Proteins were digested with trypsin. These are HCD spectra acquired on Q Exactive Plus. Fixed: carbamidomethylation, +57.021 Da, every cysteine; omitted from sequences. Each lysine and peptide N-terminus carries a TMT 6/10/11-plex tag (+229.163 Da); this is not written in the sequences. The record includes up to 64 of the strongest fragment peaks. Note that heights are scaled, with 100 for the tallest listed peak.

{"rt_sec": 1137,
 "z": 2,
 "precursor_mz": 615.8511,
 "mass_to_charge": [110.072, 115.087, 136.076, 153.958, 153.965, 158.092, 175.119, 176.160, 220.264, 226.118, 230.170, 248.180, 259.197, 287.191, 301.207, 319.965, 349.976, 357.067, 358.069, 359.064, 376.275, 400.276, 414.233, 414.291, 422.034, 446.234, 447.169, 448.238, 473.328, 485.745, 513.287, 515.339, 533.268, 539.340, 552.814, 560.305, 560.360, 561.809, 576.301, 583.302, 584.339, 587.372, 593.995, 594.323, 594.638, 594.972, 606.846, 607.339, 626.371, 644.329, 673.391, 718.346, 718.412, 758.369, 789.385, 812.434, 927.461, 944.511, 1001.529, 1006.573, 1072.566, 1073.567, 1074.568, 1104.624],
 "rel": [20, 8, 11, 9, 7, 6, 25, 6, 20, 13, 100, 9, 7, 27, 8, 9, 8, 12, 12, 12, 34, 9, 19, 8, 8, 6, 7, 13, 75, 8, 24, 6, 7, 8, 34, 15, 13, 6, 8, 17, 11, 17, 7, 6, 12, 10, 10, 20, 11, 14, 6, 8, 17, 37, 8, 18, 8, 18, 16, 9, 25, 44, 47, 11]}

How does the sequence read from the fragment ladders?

Given a precursor m/z of 615.8511 and a charge of 2+, the neutral mass equals 1229.688 Da.

y ladder, starting at 19.018 for water plus a proton, read from the C-terminus:
y1 376.275: +357.257 = K(+229.16)
y2 473.328: +97.053 = P
y3 587.372: +114.044 = N
y4 718.412: +131.040 = M
y6 944.511: +226.099 = a gap that could be E + P
Final y -> MH+: 286.18 = G with the terminal +229.16

Beginning at a proton (1.007), read the b ions from the N-terminus:
b1 287.191: +286.184 = G with the terminal +229.16
b3 513.287: +226.096 = a gap that could be E + P
b4 644.329: +131.042 = M
b5 758.369: +114.040 = N
Subtracting water and the last b ion from MH+: 454.32 = a gap that could be K(+229.16) + P

From these steps alone: G{226.096}MNPK.

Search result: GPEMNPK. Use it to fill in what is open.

- PE: calculated 226.095, observed 226.096
Peptide mass: 1229.684 Da (calculated).

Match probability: 0.99
Explained peaks: {"tag ion": 230.170, "a_1": 259.197, "b_1": 287.191, "y_1": 376.275, "y_2": 473.328, "b_3": 513.287, "y_3": 587.372, "precursor-H2O++": 606.846, "precursor-NH3++": 607.339, "b_4": 644.329, "y_4": 718.412, "b_5": 758.369, "y_6": 944.511}
Likely co-fragmented peptide: AVCINSGQANAATGER (3+), giving y_1 175.119, b_2 400.276, y_5 533.268, b_3 560.305, b_4 673.391, y_7 718.346, y_8 789.385